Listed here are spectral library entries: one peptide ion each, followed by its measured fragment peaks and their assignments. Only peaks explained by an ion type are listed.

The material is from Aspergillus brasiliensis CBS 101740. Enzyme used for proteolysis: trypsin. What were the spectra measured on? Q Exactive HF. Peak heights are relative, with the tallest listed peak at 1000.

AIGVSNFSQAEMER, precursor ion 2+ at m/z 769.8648
(120.08, 232) <F immonium>
(157.13, 471) <a2>
(175.12, 361) <y1>
(185.13, 325) <b2>
(242.15, 408) <b3>
(244.13, 180) <int GVS>
(635.27, 222) <y5>
(763.34, 130) <y6>
(850.37, 802) <y7>
(997.42, 297) <y8>
(1111.48, 264) <y9>
(1181.48, 152) <y10-NH3>
(1198.51, 1000) <y10>
(1354.59, 305) <y12>
P(correct): 0.99

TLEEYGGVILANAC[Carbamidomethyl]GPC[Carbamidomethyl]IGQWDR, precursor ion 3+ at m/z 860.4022
(187.14, 599) <a2>
(215.14, 242) <b2>
(298.21, 239) <int ILA>
(661.30, 660) <y5>
(774.39, 185) <y6>
(849.39, 200) <b8>
(934.42, 161) <y7>
(962.48, 212) <b9>
(1031.47, 491) <y8>
(1088.49, 1000) <y9>
(1248.52, 602) <y10>
(1319.56, 254) <y11>
(1433.61, 228) <y12>
P(correct): 0.99